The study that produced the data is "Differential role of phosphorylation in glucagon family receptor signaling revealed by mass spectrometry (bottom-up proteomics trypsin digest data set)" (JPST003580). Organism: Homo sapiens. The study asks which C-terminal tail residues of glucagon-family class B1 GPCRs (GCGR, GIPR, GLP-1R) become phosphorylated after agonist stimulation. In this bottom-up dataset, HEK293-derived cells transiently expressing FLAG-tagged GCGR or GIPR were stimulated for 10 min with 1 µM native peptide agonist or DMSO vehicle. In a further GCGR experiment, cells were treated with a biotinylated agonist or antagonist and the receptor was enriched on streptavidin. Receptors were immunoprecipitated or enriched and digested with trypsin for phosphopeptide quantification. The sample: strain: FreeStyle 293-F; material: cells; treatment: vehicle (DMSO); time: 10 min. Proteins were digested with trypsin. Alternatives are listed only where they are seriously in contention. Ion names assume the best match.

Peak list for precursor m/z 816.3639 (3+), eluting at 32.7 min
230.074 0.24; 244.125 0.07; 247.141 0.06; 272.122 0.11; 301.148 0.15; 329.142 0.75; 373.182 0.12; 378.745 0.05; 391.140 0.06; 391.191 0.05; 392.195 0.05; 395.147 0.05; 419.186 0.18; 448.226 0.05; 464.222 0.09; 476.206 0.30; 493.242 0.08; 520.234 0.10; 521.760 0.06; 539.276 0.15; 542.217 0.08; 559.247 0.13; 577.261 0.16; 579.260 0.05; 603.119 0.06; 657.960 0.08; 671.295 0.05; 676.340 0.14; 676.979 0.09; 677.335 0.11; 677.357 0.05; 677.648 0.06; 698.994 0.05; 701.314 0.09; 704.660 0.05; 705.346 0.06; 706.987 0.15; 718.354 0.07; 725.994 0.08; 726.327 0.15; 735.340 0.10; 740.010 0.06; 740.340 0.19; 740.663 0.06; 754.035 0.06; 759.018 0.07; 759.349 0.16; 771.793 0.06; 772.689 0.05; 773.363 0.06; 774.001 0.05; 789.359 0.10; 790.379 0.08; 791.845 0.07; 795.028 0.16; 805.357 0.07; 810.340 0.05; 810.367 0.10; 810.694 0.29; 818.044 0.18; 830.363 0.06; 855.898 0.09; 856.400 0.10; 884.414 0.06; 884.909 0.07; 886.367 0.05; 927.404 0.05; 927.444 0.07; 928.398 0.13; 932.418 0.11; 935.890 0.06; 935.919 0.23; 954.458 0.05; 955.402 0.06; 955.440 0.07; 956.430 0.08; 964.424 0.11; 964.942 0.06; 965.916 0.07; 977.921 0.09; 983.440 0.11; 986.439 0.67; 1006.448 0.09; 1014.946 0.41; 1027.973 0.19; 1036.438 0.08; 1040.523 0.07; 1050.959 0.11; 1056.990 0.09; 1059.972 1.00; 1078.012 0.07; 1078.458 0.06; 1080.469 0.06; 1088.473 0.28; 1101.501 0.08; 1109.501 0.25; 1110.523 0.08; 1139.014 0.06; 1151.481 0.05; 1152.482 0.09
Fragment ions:
* 1059.972 = y17^2+
* 329.142 = b3
* 986.439 = y16^2+
* 476.206 = b4
* 810.694 = p-17^3+
* 1109.501 = y18^2+
* 230.074 = b2
* 935.919 = y15^2+
* 1027.973 = y17-64^2+
* 795.028 = p-64^3+
* 577.261 = b5
* 539.276 = y4
* 706.987 = y17^3+
* 301.148 = a3
* 676.340 = y5
* 559.247 = b5-18
* 1050.959 = y17-18^2+
* 856.400 = y14^2+ iso1
* 810.367 = p-18^3+
* 977.921 = y16-17^2+
* 464.222 = y7^2+
* 855.898 = y14^2+
* 790.379 = y6
* 1036.438 = b17^2+
* 927.444 = y7
* 1040.523 = y8
* 740.010 = y18^3+
* 773.363 = y6-17
* 1078.458 = b18-17^2+
* 247.141 = internal VF
* 886.367 = b15^2+
* 927.404 = y15-17^2+
Possible identities: {"(cam)-GDVFTC(cam)SVM(ox)HEALHNHYTQK": "medium, 75%", "another sequence or form": "very low, 25%"}
Precursor neutral mass: 2446.070 Da